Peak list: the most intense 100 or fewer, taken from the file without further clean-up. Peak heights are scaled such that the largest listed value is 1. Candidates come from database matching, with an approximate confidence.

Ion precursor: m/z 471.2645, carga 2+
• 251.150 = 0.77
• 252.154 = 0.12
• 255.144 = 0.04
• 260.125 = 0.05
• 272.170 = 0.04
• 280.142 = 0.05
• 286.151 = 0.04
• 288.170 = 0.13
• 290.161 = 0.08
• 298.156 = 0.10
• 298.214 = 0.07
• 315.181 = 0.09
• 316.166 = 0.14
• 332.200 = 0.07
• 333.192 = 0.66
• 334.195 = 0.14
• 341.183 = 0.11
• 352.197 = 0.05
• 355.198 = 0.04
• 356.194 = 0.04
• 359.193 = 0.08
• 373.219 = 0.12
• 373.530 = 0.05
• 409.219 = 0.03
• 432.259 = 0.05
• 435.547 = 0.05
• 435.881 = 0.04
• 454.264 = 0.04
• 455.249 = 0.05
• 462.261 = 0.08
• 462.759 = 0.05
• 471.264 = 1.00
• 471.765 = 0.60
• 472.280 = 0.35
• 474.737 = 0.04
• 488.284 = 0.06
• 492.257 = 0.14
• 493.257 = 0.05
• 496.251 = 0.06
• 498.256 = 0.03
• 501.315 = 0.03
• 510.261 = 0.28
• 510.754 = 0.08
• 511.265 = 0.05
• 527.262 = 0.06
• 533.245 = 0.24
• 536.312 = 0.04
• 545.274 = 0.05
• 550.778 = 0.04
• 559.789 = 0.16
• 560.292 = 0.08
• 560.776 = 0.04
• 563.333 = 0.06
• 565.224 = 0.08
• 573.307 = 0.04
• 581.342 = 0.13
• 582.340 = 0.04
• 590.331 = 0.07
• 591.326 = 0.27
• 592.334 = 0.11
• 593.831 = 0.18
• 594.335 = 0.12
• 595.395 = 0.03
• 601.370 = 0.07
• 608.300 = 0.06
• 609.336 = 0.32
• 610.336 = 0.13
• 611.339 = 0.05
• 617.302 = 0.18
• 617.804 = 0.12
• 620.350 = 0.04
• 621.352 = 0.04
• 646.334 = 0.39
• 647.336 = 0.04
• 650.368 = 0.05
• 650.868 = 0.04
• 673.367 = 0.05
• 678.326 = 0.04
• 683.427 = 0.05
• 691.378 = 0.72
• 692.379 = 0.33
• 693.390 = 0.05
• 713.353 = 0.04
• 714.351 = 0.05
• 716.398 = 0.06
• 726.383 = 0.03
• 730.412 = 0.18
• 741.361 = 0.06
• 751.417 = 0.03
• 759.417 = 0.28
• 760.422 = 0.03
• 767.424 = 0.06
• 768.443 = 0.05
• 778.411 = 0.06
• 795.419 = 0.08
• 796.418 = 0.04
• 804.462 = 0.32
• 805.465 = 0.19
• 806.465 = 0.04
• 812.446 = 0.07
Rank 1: HITGTVWK
ID confidence: confident
Theoretical neutral mass: 940.5131 Da | Precursor error: +1.5 ppm | Explained intensity: 57% | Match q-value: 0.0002 | From protein: Biotin/lipoic acid binding domain protein (MXAN_5594, Q1D0U0) | Position in protein: 7-14 | Order not fixed by the main ion series: none
Ions assigned:
  471.264 p++
  251.150 b2
  691.378 y6
  333.192 y2
  471.765 p++ M+1
  692.379 y6 M+1
  804.462 y7
  609.336 b6
  591.326 b6-H2O
  805.465 y7 M+1
  316.166 y2-NH3
  334.195 y2 M+1
  492.257 b5-H2O
  610.336 b6 M+1
  581.342 a6
  252.154 b2 M+1
  592.334 b6-H2O M+1
  315.181 y2-H2O
  462.261 p-H2O++
  359.193 internal TGTV
  795.419 b7
  590.331 y5
  767.424 a7
  432.259 y3
  260.125 internal TGT
  493.257 b5-H2O M+1
  462.759 p-H2O++ M+1
  352.197 b3
  673.367 y6-H2O
  611.339 b6 M+2
  796.418 b7 M+1
  573.307 y5-NH3
  582.340 a6 M+1
  806.465 y7 M+2
  409.219 b4

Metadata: The sample was obtained from Myxococcus xanthus DK 1622. The sample: strain: DK1622 background; material: cells. Proteolytic enzyme: trypsin. The instrument was Orbitrap Exploris 480, and the fragmentation method was HCD.